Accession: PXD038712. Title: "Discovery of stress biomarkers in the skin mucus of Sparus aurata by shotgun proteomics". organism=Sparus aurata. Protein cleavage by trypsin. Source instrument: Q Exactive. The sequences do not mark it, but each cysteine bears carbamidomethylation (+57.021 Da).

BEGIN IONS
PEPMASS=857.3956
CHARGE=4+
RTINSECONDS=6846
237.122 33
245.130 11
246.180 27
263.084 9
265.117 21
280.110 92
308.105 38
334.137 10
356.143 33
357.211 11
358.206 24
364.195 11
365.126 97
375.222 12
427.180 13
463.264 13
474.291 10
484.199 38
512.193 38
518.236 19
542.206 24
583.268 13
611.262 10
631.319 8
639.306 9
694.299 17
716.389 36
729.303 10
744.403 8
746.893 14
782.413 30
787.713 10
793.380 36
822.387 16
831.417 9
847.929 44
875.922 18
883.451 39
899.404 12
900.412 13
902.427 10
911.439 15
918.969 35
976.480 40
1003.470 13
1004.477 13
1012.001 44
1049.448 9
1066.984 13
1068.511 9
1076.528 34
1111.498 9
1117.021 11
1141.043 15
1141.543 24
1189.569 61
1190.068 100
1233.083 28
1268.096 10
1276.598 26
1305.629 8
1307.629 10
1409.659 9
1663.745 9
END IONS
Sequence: CFGFVTYSSPEEADAAMAARPHTVDGNAVEVK
Confidence: almost certain
Mods: only the fixed ones; Theoretical neutral mass: 3425.5656 Da; Precursor mass error: -3.6 ppm; Intensity explained: 78%; Cleavages seen: 21 of 31; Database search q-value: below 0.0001; Source protein: Heteroous nuclear ribonucleoprotein A0 (HNRNPA0, A0A671YDI5); Neutral mass: 3425.553 Da; Order not fixed by the main ion series: C1-F2, T6-Y7, A19-V24, G26-A28, V31-K32
Annotation: 237.122 is internal-TY-28; 246.180 is y2; 265.117 is internal-TY; 280.110 is a2; 308.105 is b2; 356.143 is internal-PEE; 357.211 is y3-18; 365.126 is b3; 375.222 is y3; 427.180 is internal-PEEA; 474.291 is y4; 484.199 is a4; 512.193 is b4; 542.206 is internal-PEEAD; 583.268 is a5; 611.262 is b5; 694.299 is b6-18; 716.389 is y7; 746.893 is y14^2+; 782.413 is y15^2+; 793.380 is y23^3+; 822.387 is y24^3+; 831.417 is y8; 847.929 is y16^2+; 883.451 is y17^2+; 918.969 is y18^2+; 976.480 is y19^2+; 1012.001 is y20^2+; 1076.528 is y21^2+; 1141.043 is y22^2+; 1141.543 is y22^2+ 13C; 1189.569 is y23^2+; 1190.068 is y23^2+ 13C; 1233.083 is y24^2+; 1268.096 is y25-17^2+; 1276.598 is y25^2+